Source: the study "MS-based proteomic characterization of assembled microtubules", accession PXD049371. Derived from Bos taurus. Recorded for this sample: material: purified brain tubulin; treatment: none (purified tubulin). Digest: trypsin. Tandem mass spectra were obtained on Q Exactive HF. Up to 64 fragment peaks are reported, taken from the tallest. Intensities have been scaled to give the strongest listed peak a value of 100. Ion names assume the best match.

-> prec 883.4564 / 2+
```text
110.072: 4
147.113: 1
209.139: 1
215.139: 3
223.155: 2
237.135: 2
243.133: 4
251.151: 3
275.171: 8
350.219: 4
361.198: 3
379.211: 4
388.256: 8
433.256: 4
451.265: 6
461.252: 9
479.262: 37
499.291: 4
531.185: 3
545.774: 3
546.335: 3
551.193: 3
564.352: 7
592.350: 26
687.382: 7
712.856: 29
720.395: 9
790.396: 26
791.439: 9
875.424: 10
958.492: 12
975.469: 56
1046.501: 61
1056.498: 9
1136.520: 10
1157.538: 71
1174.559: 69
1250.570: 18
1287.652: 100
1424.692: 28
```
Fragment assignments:
- y1, 147.11
- y3, 275.17
- y4, 388.26
- y7, 687.38
- y8, 790.40
- y10, 975.47
- y11, 1046.50
- y12, 1174.56
- y13, 1287.65
- y14, 1424.69
- y14^2, 712.86
- b2, 243.13
- b4, 479.26
- b5, 592.35
- b6, 720.40
- b7, 791.44
- b12, 1250.57
- y5-NH3, 499.29
- y12-NH3, 1157.54
- b4-H2O, 461.25
- b9-H2O, 958.49
- a2, 215.14
- a4, 451.27
- a5, 564.35
- internal VH-CO, 209.14
- internal HL-CO, 223.16
- internal VH, 237.14
- internal HL, 251.15
- internal IVH, 350.22
- internal HLQ, 379.21
- H immonium, 110.07
Leading candidate: EIVHLQAGQCGNQIGAK
How sure: low, 50%
Next best: EIVHIQAGQCGNQIGAK, low, 50%